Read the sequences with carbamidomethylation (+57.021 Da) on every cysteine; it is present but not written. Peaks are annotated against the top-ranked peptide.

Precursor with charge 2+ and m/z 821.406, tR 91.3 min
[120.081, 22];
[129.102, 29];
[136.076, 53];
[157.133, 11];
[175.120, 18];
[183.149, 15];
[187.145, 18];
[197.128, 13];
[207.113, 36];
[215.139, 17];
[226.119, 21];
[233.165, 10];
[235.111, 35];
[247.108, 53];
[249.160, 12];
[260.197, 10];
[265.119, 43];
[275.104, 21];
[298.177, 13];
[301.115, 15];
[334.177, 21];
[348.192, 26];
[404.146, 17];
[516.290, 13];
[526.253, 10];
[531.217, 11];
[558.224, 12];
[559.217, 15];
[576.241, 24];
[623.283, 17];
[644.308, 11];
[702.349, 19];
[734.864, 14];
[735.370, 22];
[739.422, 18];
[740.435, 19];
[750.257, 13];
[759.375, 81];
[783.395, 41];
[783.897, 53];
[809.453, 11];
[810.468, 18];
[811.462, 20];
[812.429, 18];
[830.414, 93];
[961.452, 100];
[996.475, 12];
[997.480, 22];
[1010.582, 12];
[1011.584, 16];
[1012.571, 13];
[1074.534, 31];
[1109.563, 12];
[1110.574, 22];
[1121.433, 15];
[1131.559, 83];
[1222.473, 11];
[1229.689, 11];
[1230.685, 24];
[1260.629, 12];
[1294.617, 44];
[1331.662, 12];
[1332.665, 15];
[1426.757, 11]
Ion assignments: 175.120 is y1 +R, 516.290 is y5, 702.349 is y7 +GE, 759.375 is y8 +G, 830.414 is y9 +A, 961.452 is y10 +M, 1074.534 is y11 +L, 1131.559 is y12 +G, 1294.617 is y13 +Y, 235.111 is b2 +AY, 348.192 is b3 +L, 997.480 is b10, 207.113 is a2, 334.177 is LYG internal, 136.076 is immonium Y
First choice: AYLYGLMAGGEAGVNR
Assignment confidence: 99%
Modifications: none
Elemental formula: C72H112N20O22S
Cleavages seen: 11 of 15
Source protein: Putative L-lactate dehydrogenase (lldD, P9WND5)
Position in protein: 357-372
Organism: Mycobacterium tuberculosis
Observed mass: 1640.797 Da
Stretches of unproven order: A1-Y2, A12-N15

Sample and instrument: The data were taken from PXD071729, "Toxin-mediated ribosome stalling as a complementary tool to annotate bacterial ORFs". Species of origin: Mycobacterium tuberculosis H37Rv. The digesting enzyme was trypsin. Acquisition instrument: Orbitrap Eclipse.